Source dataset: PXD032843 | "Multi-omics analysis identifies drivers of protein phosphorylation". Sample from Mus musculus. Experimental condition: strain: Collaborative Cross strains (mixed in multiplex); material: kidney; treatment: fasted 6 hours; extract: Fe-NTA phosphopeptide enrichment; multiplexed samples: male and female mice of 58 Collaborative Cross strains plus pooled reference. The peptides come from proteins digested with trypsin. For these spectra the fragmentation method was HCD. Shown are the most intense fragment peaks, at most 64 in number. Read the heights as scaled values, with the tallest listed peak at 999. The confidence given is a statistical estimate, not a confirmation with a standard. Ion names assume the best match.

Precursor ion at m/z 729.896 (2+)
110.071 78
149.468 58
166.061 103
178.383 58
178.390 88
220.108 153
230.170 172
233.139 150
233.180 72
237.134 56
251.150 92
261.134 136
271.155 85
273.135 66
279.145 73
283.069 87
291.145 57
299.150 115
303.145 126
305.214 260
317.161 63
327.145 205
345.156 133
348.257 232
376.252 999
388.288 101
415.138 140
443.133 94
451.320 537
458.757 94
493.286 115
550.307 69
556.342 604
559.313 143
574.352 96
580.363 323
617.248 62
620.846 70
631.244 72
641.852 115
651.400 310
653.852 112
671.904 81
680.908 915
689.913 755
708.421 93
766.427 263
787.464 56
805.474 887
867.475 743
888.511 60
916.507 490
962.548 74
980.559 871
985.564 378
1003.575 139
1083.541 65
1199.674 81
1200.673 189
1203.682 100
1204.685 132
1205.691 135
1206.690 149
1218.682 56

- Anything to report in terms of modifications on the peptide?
  Yes, list a TMTpro tag on the N-terminus, phosphorylation on T3 and a TMTpro tag on K7.

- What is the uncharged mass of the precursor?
  Taking the proton mass 1.00728 off the m/z and then multiplying by 2 gives 1457.777 Da.

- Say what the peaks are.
  y1+	451.320
y2+	580.363
y3+	708.421
y4+	805.474
y6+	1083.541
b1+	376.252
y4-H2O+	787.464
y5-H3PO4+	888.511
y6-H3PO4+	985.564
y6-H3PO4++	493.286
b3-H3PO4+	556.342
a1+	348.257
p-H3PO4++	680.908
cleaved tag	305.214

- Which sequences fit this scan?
  1) (tmtpro)-APT(ph)PQEK(tmtpro) (secure, 99%)

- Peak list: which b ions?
  b1.

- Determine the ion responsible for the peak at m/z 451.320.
  The ion observed at m/z 451.320 is y1+. It represents the last residue (K), charge 1+.

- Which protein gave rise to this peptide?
  General transcription factor IIF subunit 1 (Gtf2f1, Q3THK3), residues 329 to 335.

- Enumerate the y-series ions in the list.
  y1, y2, y3, y4 and y6.